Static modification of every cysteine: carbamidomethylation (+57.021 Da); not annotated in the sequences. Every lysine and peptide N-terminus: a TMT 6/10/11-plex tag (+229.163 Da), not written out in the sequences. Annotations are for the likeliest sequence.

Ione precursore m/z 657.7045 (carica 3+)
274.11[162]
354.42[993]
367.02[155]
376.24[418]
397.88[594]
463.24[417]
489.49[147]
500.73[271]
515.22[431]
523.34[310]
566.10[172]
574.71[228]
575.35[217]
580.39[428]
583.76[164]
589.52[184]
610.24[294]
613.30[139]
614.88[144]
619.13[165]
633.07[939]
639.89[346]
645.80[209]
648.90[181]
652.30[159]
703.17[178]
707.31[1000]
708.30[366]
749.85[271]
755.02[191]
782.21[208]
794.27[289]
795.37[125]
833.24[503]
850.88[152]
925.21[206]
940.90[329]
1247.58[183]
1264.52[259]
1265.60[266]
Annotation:
ion	m/z
y1 +K	376.24
y2 +S	463.24
y3 +F	610.24
y4 +P	707.31
y4^2+	354.42
y5 +S	794.27
y5^2+	397.88
b10	1264.52
b10^2+	633.07
b12^2+ +PF	755.02
y10-H3PO4	1247.58
b9-H2O^2+	580.39
b10-H3PO4^2+	583.76
b9^2+ or y9^2+	589.52
y4 M+1	708.30
y5 M+1	795.37
Peptide candidates: {"LLLGS[Phospho]PSSLSPFSK": 0.75, "LLLGSPS[Phospho]SLSPFSK": 0.15, "LLLGSPSS[Phospho]LSPFSK": 0.10}
The doubt is over which residue is modified.
From protein: BCL11 transcription factor A (BCL11A, Q9H165); Species: Homo sapiens; Precursor neutral mass: 1970.092 Da

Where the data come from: Sample origin: Homo sapiens. The study examines how short (3 h) amino acid withdrawal remodels the phosphoproteome of cytosolic and nuclear fractions of HEK293T cells. Fractionated samples from fed and starved cells were combined by TMT labelling, enriched for phosphopeptides and split into high-pH fractions. Enzyme: trypsin. Setup: Orbitrap Fusion Lumos, CID. The fragment scans are low resolution (about ±0.5 m/z).